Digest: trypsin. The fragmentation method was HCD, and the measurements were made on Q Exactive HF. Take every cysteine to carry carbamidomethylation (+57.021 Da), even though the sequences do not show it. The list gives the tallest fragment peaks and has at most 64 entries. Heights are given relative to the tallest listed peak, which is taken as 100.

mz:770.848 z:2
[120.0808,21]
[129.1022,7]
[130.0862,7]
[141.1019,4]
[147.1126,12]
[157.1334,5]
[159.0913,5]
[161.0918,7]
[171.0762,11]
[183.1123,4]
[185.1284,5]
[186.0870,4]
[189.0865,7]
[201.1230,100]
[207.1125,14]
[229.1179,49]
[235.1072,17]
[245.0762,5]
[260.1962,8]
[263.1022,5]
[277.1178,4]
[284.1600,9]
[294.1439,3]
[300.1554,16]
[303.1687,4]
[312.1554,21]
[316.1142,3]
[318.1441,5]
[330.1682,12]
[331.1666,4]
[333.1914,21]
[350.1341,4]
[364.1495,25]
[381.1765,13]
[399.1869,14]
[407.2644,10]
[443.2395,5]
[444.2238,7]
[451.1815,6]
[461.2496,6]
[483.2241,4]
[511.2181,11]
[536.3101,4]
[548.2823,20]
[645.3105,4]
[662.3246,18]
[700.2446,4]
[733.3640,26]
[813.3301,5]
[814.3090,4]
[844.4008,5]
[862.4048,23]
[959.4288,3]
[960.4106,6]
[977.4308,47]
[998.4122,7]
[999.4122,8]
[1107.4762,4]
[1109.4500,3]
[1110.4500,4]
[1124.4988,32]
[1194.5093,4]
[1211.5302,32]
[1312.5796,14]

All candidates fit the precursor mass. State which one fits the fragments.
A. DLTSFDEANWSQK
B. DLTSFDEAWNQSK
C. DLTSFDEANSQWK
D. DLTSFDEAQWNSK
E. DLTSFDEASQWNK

DLTSFDEANSQWK, option C.

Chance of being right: 99%
Identified fragments: 147.1126 is y1 +K; 333.1914 is y2 +W; 461.2496 is y3 +Q; 548.2823 is y4 +S; 662.3246 is y5 +N; 733.3640 is y6 +A; 862.4048 is y7 +E; 977.4308 is y8 +D; 1124.4988 is y9 +F; 1211.5302 is y10 +S; 1312.5796 is y11 +T; 229.1179 is b2 +DL; 330.1682 is b3 +T; 129.1022 is y1-H2O; 130.0862 is y1-NH3; 443.2395 is y3-H2O; 444.2238 is y3-NH3; 844.4008 is y7-H2O; 959.4288 is y8-H2O; 960.4106 is y8-NH3; 1107.4762 is y9-NH3; 1194.5093 is y10-NH3; 312.1554 is b3-H2O; 399.1869 is b4-H2O; 201.1230 is a2; 161.0918 is int. TS-CO; 171.0762 is int. TS-H2O; 186.0870 is int. AN; 189.0865 is int. TS; 207.1125 is int. SF-CO; 235.1072 is int. SF; 245.0762 is int. DE; 263.1022 is int. FD; 316.1142 is int. DEA; 350.1341 is int. SFD; 451.1815 is int. TSFD; 120.0808 is F immonium; 159.0913 is W immonium